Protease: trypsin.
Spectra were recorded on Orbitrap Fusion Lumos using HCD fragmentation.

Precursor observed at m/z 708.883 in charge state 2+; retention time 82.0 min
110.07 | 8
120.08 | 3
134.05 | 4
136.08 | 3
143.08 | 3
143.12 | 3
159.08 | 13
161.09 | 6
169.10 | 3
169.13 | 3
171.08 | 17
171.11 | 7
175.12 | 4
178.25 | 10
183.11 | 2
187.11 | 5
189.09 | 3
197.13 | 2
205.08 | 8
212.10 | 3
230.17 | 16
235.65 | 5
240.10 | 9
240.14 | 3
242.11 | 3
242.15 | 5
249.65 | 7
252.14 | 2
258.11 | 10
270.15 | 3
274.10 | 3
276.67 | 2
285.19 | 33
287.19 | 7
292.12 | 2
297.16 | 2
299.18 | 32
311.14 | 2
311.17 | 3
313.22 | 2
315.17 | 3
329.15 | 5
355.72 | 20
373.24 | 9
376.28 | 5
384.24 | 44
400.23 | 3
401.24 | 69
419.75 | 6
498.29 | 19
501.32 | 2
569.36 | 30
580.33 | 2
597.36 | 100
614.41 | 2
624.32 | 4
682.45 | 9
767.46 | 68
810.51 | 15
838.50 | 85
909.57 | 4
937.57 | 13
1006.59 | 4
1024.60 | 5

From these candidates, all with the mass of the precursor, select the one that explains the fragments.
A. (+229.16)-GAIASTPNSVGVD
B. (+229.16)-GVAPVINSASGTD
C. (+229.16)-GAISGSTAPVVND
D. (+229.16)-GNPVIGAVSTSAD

The peptide is (+229.16)-GNPVIGAVSTSAD (D).

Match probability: 0.99
Marked peaks:
134.05  y1
143.12  int IG-CO
159.08  int SA
161.09  int ST-CO
169.10  int VS-H2O
169.13  int PV-CO
171.08  int ST-H2O
171.11  int IG
187.11  int VS
189.09  int ST
197.13  int PV
205.08  y2
212.10  int NP
230.17  tag ion
242.15  int IGA
274.10  y3-H2O
287.19  b1
292.12  y3
311.17  int NPV
315.17  int GAVS
373.24  a2
401.24  b2
498.29  b3
569.36  a4
580.33  b4-NH3
597.36  b4
767.46  b6
810.51  a7
838.50  b7
909.57  a8
937.57  b8
1006.59  b9-H2O
1024.60  b9